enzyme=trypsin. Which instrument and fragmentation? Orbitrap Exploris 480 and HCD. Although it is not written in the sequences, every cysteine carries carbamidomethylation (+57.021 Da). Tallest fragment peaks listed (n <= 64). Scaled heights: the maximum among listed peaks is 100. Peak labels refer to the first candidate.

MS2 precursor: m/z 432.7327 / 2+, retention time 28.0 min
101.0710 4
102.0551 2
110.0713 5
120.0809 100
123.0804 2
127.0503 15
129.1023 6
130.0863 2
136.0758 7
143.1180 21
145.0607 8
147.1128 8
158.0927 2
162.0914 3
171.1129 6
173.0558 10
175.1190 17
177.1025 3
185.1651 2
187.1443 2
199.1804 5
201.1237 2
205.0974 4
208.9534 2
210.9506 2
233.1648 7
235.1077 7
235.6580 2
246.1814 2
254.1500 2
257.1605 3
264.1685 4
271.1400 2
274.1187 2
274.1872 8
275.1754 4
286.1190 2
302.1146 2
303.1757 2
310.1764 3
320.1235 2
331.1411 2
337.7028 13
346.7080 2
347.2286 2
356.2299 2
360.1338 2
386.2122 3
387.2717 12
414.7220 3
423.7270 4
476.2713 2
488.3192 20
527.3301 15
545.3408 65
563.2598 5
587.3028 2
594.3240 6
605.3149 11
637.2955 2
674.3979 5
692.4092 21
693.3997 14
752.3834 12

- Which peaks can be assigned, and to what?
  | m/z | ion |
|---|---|
| 120.0809 | F immonium |
| 145.0607 | a2 |
| 158.0927 | y1-NH3 |
| 173.0558 | b2 |
| 175.1190 | y1 |
| 177.1025 | int FG-CO |
| 205.0974 | int FG |
| 235.6580 | y4-H2O^2+ |
| 257.1605 | y2-NH3 |
| 264.1685 | y5-H2O^2+ |
| 274.1872 | y2 |
| 302.1146 | b3-H2O |
| 320.1235 | b3 |
| 337.7028 | y6-H2O^2+ |
| 346.7080 | y6^2+ |
| 387.2717 | y3 |
| 423.7270 | prec-H2O^2+ |
| 488.3192 | y4 |
| 527.3301 | y5-H2O |
| 545.3408 | y5 |
| 674.3979 | y6-H2O |
| 692.4092 | y6 |

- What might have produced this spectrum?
  GDFGTIVR, confident

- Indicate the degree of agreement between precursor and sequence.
  Theory gives m/z 432.7323; the error is then +0.8 ppm.

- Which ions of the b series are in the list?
  b2 and b3.

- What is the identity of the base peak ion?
  The ion F immonium accounts for m/z 120.0809: the immonium ion of phenylalanine.